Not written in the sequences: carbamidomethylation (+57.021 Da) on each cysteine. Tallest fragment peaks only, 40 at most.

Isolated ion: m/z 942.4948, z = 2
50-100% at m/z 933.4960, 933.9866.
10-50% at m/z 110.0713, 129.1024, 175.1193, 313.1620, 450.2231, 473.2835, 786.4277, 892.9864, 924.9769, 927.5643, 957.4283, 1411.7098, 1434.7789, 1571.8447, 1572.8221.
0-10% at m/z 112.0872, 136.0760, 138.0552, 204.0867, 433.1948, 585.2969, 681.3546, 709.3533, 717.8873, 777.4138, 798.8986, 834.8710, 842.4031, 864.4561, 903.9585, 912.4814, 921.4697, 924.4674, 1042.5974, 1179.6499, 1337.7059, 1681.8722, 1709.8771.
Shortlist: {"(ac)-GGRHPSAHDVILEGAGLR": "favoured, 80%"}
Measured neutral mass: 1882.975 Da
Ions assigned: imm. H at 110.07, imm. R-NH3 at 112.09, y1 at 175.12, b3 at 313.16, b4-NH3 at 433.19, b4 at 450.22, y5 at 473.28, b11++ at 585.30, y14++ at 717.89, y15-H2O++ at 777.41, y15++ at 786.43, b16++ at 798.90, b8 at 842.40, y16++ at 864.46, y17++ at 892.99, y9 at 927.56, prec-H2O++ at 933.50, prec-NH3++ at 933.99, b9 at 957.43, y10 at 1042.60, y11 at 1179.65, y13 at 1337.71, b13 at 1411.71, y14 at 1434.78, y15 at 1571.84, a17 at 1681.87, b17 at 1709.88

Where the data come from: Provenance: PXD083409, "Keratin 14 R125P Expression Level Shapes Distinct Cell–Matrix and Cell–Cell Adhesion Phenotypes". Organism of origin: Homo sapiens. Experimental condition: material: integrin adhesion complexes from keratinocytes; time: 72 h culture; extract: DTBP-crosslinked integrin adhesion complex isolation, in-gel trypsin digestion. The enzyme used for digestion was trypsin. Mass spectrometer used: Q Exactive HF.